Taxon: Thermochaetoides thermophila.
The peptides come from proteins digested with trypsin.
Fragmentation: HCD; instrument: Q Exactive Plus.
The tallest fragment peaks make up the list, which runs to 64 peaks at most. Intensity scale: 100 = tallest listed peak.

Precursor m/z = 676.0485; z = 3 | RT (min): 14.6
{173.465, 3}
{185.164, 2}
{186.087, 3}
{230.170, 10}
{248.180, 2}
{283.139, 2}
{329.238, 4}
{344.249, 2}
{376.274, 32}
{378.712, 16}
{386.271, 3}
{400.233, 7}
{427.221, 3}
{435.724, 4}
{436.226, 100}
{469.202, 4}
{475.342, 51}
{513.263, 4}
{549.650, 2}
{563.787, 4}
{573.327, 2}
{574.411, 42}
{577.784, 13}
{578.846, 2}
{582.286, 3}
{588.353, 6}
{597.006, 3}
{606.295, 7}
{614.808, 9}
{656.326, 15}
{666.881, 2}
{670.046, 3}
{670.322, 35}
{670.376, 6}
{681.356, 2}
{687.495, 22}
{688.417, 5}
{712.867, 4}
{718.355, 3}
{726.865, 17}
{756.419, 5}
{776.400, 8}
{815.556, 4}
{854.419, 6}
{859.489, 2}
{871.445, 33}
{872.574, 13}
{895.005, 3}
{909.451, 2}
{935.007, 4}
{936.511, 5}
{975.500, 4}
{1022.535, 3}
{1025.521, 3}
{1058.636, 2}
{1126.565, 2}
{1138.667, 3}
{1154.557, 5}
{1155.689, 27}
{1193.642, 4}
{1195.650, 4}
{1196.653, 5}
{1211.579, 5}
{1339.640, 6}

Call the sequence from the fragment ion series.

At charge 3+, a precursor m/z of 676.0485 gives a neutral mass of 2025.124 Da.

For the y series, read from the C-terminus and start from water plus a proton (19.018):
y1 376.274: +357.256 = K(+229.16)
y2 475.342: +99.068 = V
y3 574.411: +99.069 = V
y4 687.495: +113.084 = L/I
y5 815.556: +128.061 = Q
y6 872.574: +57.018 = G
y? 1058.636: +186.062 = a gap consistent with W, or A + D, or E + G
y? 1155.689: +97.053 = P
Final y -> MH+: 870.44 = an unread stretch

b ladder, starting at 1.007 for a proton, read from the N-terminus:
b1 386.271: +385.264 = R with the terminal +229.16
b? 756.419: +370.148 = an unread stretch
b? 871.445: +115.026 = D
b? 1025.521: +154.076 = a gap consistent with G + P
b? 1154.557: +129.036 = E
b? 1211.579: +57.022 = G
b? 1339.640: +128.061 = Q

Between the cleavages of b 1025.521 and y 1058.636, by the precursor mass: 57.02 = G

Result: [+229.1629]-R[370.148]DPGEGQLVVK[+229.1629], incomplete where a mass is shown. Leu and Ile weigh the same, so both are written L.

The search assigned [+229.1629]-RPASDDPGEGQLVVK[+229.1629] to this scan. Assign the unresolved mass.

- PASD: calculated 370.149, observed 370.148
Peptide mass: 2025.126 Da (calculated).

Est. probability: 99%
Fragment assignments: internal-GQ at 186.087, intact tag at 230.170, y4^2 at 344.249, y1 at 376.274, b5^2 at 378.712, b1 at 386.271, b6-H2O^2 at 427.221, b6^2 at 436.226, internal-PGEGQ at 469.202, y2 at 475.342, b8^2 at 513.263, y3 at 574.411, b9^2 at 577.784, internal-PGEGQL at 582.286, b10^2 at 606.295, parent-H2O^3 at 670.046, b11^2 at 670.322, parent-NH3^3 at 670.376, y4 at 687.495, b12-NH3^2 at 718.355, b12^2 at 726.865, b5 at 756.419, b13^2 at 776.400, y5 at 815.556, b6-NH3 at 854.419, b6 at 871.445, y6 at 872.574, b8 at 1025.521, y8 at 1058.636, a9 at 1126.565, y9-NH3 at 1138.667, b9 at 1154.557, y9 at 1155.689, b10 at 1211.579, b11 at 1339.640